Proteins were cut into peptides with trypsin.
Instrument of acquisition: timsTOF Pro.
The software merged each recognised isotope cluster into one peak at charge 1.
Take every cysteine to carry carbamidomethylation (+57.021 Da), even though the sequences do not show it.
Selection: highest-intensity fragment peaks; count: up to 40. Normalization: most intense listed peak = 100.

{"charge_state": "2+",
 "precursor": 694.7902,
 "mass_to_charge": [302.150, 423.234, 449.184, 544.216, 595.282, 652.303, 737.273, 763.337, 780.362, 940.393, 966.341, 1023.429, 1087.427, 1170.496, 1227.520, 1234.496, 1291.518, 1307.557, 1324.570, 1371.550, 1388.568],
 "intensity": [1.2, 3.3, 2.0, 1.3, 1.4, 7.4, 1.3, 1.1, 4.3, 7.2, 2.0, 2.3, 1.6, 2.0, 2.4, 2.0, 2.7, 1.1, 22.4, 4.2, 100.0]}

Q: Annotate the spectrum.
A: 423.234 y_3, 595.282 y_5, 652.303 y_6, 780.362 y_7, 940.393 y_8, 1087.427 y_9, 544.216 y_9²⁺, 1234.496 y_10, 1291.518 y_11, 302.150 b_3, 449.184 b_4, 737.273 b_6, 966.341 b_9, 763.337 y_7-NH3, 1023.429 y_9-CH4SO, 1170.496 y_10-CH4SO, 1227.520 y_11-CH4SO, 1388.568 precursor

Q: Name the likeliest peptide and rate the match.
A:
- PGFM(ox)CQGGDFTR 0.99

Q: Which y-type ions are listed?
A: y3, y5, y6, y7, y8, y9, y10 and y11.

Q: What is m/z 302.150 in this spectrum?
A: Assignment for m/z 302.150: b_3, i.e. the first 3 residues (PGF), charge 1+.

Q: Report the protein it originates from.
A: Peptidyl-prolyl cis-trans isomerase A (Ppia, P17742), residues 58 to 69.

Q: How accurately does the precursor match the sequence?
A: The theoretical m/z is 694.7897, which gives an error of +0.7 ppm.